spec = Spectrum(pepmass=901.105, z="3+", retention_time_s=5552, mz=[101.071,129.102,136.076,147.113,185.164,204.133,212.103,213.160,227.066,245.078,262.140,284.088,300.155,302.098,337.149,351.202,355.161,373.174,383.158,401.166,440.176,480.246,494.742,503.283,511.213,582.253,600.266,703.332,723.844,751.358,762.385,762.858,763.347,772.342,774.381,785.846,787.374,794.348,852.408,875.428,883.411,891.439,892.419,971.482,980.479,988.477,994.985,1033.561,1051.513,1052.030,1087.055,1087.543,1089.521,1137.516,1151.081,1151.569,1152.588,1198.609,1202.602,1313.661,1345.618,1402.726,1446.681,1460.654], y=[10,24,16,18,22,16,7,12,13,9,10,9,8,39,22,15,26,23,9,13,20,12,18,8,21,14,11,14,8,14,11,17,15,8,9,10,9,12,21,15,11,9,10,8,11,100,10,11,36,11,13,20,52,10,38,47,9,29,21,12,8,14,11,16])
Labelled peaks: y1+ at 147.113, y2+ at 262.140, y5+ at 503.283, y7+ at 762.385, y8+ at 891.439, y9+ at 988.477, y9++ at 494.742, y10+ at 1089.521, y11+ at 1202.602, y13+ at 1402.726, y18++ at 994.985, y19++ at 1051.513, y20++ at 1087.055, y22++ at 1151.081, b2+ at 245.078, b3+ at 302.098, b4+ at 401.166, b7+ at 600.266, y1-H2O+ at 129.102, y7-NH3++ at 373.174, b2-H2O+ at 227.066, b3-H2O+ at 284.088, b4-H2O+ at 383.158, b5-H2O+ at 440.176, b6-H2O+ at 511.213, b7-H2O+ at 582.253, int AID at 300.155, imm. Q at 101.071
Likeliest peptide: EDGVGAAIDDNNKSLITPEMQAAVDK
Reliability: almost certain
Competing matches: none
Formula: C112H185N31O44S
Explained intensity: 53%
Bond coverage: 15 of 25
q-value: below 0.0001
Residues whose order the peaks leave open: E1-D2, G5-A6, D9-K13, S14-L15, M20-Q21, A22-V24

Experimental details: The digestion used trypsin. MS2 spectra: HCD, acquired on Orbitrap Exploris 480.